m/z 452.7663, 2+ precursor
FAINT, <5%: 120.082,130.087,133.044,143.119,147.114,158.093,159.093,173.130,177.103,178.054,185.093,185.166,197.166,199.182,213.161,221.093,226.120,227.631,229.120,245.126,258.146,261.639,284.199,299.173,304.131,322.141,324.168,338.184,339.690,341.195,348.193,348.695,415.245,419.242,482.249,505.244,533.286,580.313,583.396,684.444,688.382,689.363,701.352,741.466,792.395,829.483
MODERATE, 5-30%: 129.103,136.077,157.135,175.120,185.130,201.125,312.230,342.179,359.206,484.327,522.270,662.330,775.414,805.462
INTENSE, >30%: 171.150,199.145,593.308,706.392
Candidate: VVLAYPSR
Probability: 0.99
Monoisotopic mass: 903.5178 Da
Precursor mass error: +0.3 ppm
Explained intensity: 79%
Bonds covered: 6 of 7
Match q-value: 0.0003
Observed mass: 903.518 Da
Stretches of unproven order: P6-S7
Annotated peaks:
m/z 175.120: y1+ +R
m/z 359.206: y3+ +PS
m/z 522.270: y4+ +Y
m/z 261.639: y4++
m/z 593.308: y5+ +A
m/z 706.392: y6+ +L
m/z 805.462: y7+ +V
m/z 199.145: b2+ +VV
m/z 312.230: b3+ +L
m/z 158.093: y1-NH3+
m/z 245.126: y2-NH3+
m/z 341.195: y3-H2O+
m/z 342.179: y3-NH3+
m/z 505.244: y4-NH3+
m/z 688.382: y6-H2O+
m/z 689.363: y6-NH3+
m/z 171.150: a2+
m/z 157.135: int(LA-CO)
m/z 185.093: int(PS)
m/z 185.130: int(LA)
m/z 185.166: int(VL-CO)
m/z 213.161: int(VL)
m/z 284.199: int(VLA)
m/z 348.193: int(LAY)
m/z 136.077: immonium Y

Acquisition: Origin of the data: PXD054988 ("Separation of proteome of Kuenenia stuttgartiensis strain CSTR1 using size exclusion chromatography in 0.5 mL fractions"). Species: Candidatus Kuenenia stuttgartensis. Proteins were digested with trypsin. Fragment spectra were generated by HCD and measured on Orbitrap Fusion.